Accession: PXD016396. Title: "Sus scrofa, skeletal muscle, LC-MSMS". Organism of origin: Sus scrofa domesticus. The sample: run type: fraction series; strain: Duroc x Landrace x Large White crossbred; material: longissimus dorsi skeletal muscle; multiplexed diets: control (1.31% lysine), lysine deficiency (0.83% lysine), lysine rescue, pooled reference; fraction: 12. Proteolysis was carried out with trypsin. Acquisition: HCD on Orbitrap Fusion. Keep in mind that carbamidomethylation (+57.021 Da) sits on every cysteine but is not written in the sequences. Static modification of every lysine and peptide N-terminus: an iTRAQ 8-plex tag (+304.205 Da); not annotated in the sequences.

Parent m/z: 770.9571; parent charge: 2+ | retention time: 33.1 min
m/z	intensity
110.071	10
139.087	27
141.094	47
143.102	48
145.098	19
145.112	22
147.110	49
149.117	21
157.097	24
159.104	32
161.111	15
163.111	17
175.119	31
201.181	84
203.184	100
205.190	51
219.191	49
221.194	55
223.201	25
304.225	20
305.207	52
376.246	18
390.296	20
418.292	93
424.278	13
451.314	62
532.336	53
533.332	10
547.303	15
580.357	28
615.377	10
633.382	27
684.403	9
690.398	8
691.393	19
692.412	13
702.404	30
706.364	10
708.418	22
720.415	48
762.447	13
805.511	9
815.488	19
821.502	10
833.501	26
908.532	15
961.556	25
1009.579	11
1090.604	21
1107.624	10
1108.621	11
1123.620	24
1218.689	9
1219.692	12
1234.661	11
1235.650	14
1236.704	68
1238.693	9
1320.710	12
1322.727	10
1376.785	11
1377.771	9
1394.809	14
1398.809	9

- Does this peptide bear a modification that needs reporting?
  No.

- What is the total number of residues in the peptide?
  Residue count: 8.

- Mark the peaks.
  390.296 (a1), 418.292 (b1), 451.314 (y1), 532.336 (b2), 580.357 (y2), 615.377 (b3-H2O), 633.382 (b3), 690.398 (y3-H2O), 691.393 (y3-NH3), 702.404 (b4-H2O), 708.418 (y3), 720.415 (b4), 762.447 (p-NH3^2+), 815.488 (b5-H2O), 821.502 (y4), 833.501 (b5), 908.532 (y5), 961.556 (b6), 1009.579 (y6), 1090.604 (b7), 1123.620 (y7)

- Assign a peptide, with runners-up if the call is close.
  LNTSIQEK 0.99

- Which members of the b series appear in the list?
  b1, b2, b3, b4, b5, b6 and b7.